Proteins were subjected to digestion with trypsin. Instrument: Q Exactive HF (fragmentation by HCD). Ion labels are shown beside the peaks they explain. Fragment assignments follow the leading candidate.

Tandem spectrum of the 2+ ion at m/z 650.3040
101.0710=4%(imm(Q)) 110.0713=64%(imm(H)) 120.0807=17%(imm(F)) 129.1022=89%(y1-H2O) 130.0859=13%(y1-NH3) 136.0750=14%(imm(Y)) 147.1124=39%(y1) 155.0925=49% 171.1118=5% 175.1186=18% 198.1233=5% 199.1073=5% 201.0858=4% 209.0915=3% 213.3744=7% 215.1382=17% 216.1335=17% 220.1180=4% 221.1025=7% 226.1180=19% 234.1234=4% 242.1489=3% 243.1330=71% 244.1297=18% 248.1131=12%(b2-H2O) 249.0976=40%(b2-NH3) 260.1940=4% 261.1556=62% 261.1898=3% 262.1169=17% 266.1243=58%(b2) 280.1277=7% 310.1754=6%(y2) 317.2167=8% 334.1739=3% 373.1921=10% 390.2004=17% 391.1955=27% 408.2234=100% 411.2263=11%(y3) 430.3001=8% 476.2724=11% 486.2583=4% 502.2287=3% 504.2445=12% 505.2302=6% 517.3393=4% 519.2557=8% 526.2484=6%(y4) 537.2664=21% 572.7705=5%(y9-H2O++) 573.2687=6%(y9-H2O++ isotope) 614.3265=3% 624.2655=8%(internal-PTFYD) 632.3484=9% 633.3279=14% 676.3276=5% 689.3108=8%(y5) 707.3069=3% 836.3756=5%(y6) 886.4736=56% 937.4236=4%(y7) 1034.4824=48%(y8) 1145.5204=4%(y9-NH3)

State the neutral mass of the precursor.
It is 1298.593 Da, since (m/z − 1.00728) × 2 gives that value.

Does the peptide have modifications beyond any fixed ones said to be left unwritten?
The answer is no.

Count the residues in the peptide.
The peptide is 10 residues long.

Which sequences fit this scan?
HQPTFYDTYK
Confidence in the match: secure, 99%

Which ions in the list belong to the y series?
y1, y2, y3, y4, y5, y6, y7 and y8.

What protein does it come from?
coproporphyrinogen oxidase (SAMN05192545_3252, A0ABY0UWG5, Maribacter dokdonensis), residues 152 to 161; the same sequence is also encoded elsewhere (other genes: 1).

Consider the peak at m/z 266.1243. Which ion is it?
The identity of the m/z 266.1243 peak is b2: the first 2 residues (HQ), charge 1+.

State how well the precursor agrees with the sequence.
The m/z calculates to 650.3039, so the error is +0.2 ppm.